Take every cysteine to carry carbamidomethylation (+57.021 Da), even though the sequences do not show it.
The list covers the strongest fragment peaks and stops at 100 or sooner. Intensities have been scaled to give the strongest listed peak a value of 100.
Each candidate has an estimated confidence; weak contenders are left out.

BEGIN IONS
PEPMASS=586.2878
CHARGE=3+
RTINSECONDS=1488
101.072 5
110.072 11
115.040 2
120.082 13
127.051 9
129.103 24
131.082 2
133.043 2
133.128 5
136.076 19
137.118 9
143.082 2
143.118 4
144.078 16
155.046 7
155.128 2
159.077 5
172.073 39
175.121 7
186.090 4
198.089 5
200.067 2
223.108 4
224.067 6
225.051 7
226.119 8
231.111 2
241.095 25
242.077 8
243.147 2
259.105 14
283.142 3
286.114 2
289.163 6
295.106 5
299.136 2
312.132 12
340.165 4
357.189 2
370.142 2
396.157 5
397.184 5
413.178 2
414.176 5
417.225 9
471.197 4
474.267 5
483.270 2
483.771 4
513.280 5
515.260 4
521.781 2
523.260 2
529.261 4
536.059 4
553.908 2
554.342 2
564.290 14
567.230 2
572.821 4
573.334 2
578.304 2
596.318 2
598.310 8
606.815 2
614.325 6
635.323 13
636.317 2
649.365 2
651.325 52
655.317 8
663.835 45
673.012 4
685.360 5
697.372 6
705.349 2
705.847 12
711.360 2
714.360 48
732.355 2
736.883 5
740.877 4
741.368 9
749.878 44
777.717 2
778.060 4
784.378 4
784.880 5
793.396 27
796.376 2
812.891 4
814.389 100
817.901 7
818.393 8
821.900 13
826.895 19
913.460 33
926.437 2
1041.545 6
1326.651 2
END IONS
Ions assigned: 101.07 imm Q | 120.08 imm F | 131.08 SA-28 internal | 136.08 imm Y | 144.08 a2 | 155.05 b2-17 | 159.08 SA internal | 172.07 b2 | 175.12 y1 | 231.11 a3 | 241.10 b3-18 | 242.08 b3-17 | 243.15 NK internal | 259.11 b3 | 286.11 GGGN internal | 289.16 y2 | 312.13 b4-18 | 357.19 GGNK internal | 413.18 b5-18 | 417.23 y3 | 529.26 y15(3+) | 564.29 y4 | 578.30 y9(2+) | 606.82 y10(2+) | 635.32 y11(2+) | 651.33 y5 | 655.32 y12-17(2+) | 663.84 y12(2+) | 705.35 y13-18(2+) | 705.85 y13-17(2+) | 714.36 y13(2+) | 740.88 y14-18(2+) | 741.37 y14-17(2+) | 749.88 y14(2+) | 784.88 y15-17(2+) | 793.40 y15(2+) | 796.38 y6-18 | 812.89 y16-18(2+) | 814.39 y6 | 821.90 y16(2+) | 913.46 y7 | 926.44 b11-17 | 1041.55 y8 | 1326.65 y12
Possible identities:
- NGSATGGGNKVYSFQNR - 0.99
Protein's organism: Homo sapiens; Measured neutral mass: 1755.842 Da; Residues the ladder does not order: none

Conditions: This one is from Homo sapiens. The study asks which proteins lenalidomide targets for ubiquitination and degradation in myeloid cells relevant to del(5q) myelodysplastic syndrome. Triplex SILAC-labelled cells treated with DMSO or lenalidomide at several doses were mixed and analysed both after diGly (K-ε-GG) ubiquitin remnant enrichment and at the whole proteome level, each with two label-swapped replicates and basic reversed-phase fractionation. The sample: extract: whole proteome; method: triplex SILAC (light/medium/heavy), basic reversed-phase fractionation, Q Exactive; silac mix: light DMSO, medium lenalidomide 1 uM, heavy lenalidomide 10 uM; fraction: 21. The proteins were cleaved with trypsin. Fragmentation = HCD.